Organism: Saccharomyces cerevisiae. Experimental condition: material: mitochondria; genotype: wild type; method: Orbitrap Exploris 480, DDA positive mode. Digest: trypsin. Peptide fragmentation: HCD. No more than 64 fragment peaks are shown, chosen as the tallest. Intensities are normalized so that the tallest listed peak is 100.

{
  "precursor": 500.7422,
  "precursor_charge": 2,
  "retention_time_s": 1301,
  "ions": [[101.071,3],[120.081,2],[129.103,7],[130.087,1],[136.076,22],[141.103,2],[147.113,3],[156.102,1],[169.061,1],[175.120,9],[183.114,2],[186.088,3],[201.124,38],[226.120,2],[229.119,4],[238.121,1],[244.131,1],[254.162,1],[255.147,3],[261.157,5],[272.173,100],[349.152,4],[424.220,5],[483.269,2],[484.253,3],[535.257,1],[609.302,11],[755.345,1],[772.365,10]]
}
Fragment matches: 147.113 = y1 +K, 261.157 = y2 +N, 424.220 = y3 +Y, 609.302 = y5 +GQ, 772.365 = y6 +Y, 229.119 = b2 +DL, 129.103 = y1-H2O, 130.087 = y1-NH3, 244.131 = y2-NH3, 535.257 = y4-NH3, 755.345 = y6-NH3, 201.124 = a2, 186.088 = internal GQ, 349.152 = internal YGQ, 101.071 = imm Q, 136.076 = imm Y
Shortlist:
1. DLYGQYNK [confident, 99%]
Modified residues: none; Error: +3.7 ppm; Share of listed intensity explained: 48%; Bonds covered: 5 of 7; Species: Saccharomyces cerevisiae; Measured neutral mass: 999.470 Da